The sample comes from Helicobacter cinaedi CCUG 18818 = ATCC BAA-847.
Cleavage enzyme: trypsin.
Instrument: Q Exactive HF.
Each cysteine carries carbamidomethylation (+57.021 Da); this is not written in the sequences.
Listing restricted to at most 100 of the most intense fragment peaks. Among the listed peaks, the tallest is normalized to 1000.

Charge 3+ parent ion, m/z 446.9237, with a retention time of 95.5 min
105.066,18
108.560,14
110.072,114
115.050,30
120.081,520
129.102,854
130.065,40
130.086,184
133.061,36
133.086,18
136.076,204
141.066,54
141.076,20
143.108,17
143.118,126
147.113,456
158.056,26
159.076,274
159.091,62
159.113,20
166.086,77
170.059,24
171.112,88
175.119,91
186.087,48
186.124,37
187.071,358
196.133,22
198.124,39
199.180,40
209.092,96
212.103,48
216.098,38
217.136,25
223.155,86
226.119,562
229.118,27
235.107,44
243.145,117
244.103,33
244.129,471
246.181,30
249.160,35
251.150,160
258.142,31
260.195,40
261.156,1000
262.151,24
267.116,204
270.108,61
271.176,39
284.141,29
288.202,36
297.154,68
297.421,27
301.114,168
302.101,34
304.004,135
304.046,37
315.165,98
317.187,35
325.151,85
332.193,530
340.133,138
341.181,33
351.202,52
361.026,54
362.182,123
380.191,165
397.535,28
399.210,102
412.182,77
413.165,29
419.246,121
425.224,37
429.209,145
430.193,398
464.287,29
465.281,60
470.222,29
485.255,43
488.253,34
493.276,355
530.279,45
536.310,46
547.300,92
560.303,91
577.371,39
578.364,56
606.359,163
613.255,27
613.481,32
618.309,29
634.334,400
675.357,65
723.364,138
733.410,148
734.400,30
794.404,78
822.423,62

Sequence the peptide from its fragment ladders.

Precursor record: m/z 446.9237 | charge 3+ | neutral mass 1337.749 Da.

Series: y; read from: C-terminus; start: water plus a proton (19.018):
y1 175.119: +156.101 = R
y2 288.202: +113.083 = L/I
y3 419.246: +131.044 = M
y4 547.300: +128.054 = Q
y5 634.334: +87.034 = S
y6 733.410: +99.076 = V
Step from the last y ion to MH+: 605.35 = an unresolved gap

Here is the b series, read from the N-terminus and starting from a proton (1.007):
b2 251.150: +250.143 = possibly H + L/I (order not shown)
b3 380.191: +129.041 = E
b4 493.276: +113.085 = L/I
b5 606.359: +113.083 = L/I

The steps fix <250.143>ELLVSQMLR, where a mass stands for residues that they leave open. L stands for leucine or isoleucine, which have the same mass.

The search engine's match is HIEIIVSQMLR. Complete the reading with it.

Gap 250.143 -> HI (250.143)
Calculated mass 1337.749 Da; observed 1337.749 Da.

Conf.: secure
Peak identities: imm(H) at 110.072 | y1+ at 175.119 | a2+ at 223.155 | b2+ at 251.150 | y2-NH3+ at 271.176 | y2+ at 288.202 | b3-H2O+ at 362.182 | b3+ at 380.191 | y3+ at 419.246 | a4+ at 465.281 | b4+ at 493.276 | y4-NH3+ at 530.279 | y4+ at 547.300 | a5+ at 578.364 | b5+ at 606.359 | y5+ at 634.334 | y6+ at 733.410